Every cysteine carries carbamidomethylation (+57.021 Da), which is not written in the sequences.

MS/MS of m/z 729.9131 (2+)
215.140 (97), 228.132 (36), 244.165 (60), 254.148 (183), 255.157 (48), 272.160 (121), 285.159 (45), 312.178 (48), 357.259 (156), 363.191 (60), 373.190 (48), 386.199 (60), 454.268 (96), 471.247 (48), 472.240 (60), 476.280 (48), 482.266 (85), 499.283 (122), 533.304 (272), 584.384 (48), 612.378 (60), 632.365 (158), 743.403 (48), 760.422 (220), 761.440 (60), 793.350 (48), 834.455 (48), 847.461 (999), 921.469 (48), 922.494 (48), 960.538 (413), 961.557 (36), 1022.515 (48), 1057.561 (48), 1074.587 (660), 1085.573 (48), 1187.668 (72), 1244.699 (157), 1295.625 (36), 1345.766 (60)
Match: LTGINISQVGLSTR
Certainty: 0.99
Modified residues: none; Formula: C62H111N19O21; Precursor error: -5.9 ppm; Explained intensity: 79%; Bond coverage: 10 of 13; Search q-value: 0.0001
Assigned peaks: 215.140 [b_2], 228.132 [int. IN], 244.165 [a_3], 254.148 [b_3-18], 272.160 [b_3], 386.199 [int. TGIN], 476.280 [y_4], 482.266 [b_5-17], 499.283 [b_5], 533.304 [y_5], 612.378 [b_6], 632.365 [y_6], 743.403 [y_7-17], 760.422 [y_7], 847.461 [y_8], 960.538 [y_9], 1057.561 [y_10-17], 1074.587 [y_10], 1187.668 [y_11], 1244.699 [y_12], 1345.766 [y_13]

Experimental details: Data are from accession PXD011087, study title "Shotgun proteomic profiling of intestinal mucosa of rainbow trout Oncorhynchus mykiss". In terms of species, the sample is from Oncorhynchus mykiss. Sample details: material: posterior intestinal mucosa; treatment: mock exposure (sterile tryptic soya broth); time: 3 days post exposure; extract: FASP tryptic digest. Proteolysis was carried out with trypsin. The instrument was TripleTOF 5600.